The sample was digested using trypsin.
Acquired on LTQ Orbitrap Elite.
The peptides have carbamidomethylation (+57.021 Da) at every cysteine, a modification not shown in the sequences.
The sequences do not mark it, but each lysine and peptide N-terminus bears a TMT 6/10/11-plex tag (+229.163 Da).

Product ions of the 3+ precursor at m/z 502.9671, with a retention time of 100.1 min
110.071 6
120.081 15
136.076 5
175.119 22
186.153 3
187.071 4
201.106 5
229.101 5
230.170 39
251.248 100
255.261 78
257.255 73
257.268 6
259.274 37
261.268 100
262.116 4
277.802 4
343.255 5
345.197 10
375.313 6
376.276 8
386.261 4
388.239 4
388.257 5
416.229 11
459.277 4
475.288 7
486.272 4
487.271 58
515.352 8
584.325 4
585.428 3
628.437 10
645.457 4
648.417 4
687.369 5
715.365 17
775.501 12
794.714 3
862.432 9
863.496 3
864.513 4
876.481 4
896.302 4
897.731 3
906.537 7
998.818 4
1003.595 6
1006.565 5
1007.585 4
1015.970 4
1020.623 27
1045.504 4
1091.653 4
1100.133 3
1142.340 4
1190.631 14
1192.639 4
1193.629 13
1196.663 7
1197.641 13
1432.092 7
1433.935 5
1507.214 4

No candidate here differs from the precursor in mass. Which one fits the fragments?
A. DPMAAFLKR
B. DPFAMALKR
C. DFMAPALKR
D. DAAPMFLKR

Best fit: D
Ion matches (b and y): 5 for A, 4 for B, 4 for C and 10 for D.

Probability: 99%
Marked peaks: Imm-F = 120.081 | y1 = 175.119 | cleaved tag = 230.170 | b1 = 345.197 | a2 = 388.239 | y4-NH3++ = 388.257 | b2 = 416.229 | a3 = 459.277 | b3 = 487.271 | y2-NH3 = 515.352 | b4 = 584.325 | y3-NH3 = 628.437 | y3 = 645.457 | a5 = 687.369 | b5 = 715.365 | y4-NH3 = 775.501 | b6 = 862.432 | y5-NH3 = 906.537 | y6-NH3 = 1003.595 | y6 = 1020.623 | y7 = 1091.653